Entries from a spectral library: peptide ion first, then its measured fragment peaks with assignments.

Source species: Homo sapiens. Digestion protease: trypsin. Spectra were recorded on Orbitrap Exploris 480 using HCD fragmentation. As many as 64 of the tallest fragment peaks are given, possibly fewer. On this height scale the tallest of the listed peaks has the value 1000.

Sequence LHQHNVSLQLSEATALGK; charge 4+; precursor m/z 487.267
120.081:861,
129.066:126,
129.102:1000 "y1-H2O",
130.087:143 "y1-NH3",
131.082:126,
136.076:797,
143.118:75,
147.113:256 "y1",
157.134:69,
158.092:73,
159.077:155,
159.093:101,
159.113:135 "y3^2",
171.113:67,
173.093:83,
173.129:88,
175.119:303,
177.102:70,
185.165:92,
186.124:97 "y2-H2O",
187.108:123 "y2-NH3",
201.124:75,
204.135:90 "y2",
213.161:67,
215.138:186,
228.459:328,
240.099:110,
240.135:132,
242.150:87,
243.134:73,
244.166:254,
249.159:308,
267.116:80,
274.188:139,
277.155:182,
365.193:66 "b6^2",
399.702:98 "b7-H2O^2",
403.229:70,
408.708:94 "b7^2",
414.908:70,
456.245:101 "b8-H2O^2",
463.233:105,
465.251:108 "b8^2",
473.763:108,
528.280:68,
529.278:148 "b9^2",
544.764:179,
557.286:99,
560.341:123 "y6",
562.284:75,
599.326:103,
601.302:97,
628.307:70,
630.322:130,
661.345:82,
683.327:190,
691.326:81,
716.358:71,
758.397:93 "y8-H2O",
804.397:73,
812.369:301,
860.427:171,
925.455:188,
1088.513:107
Confidence: firm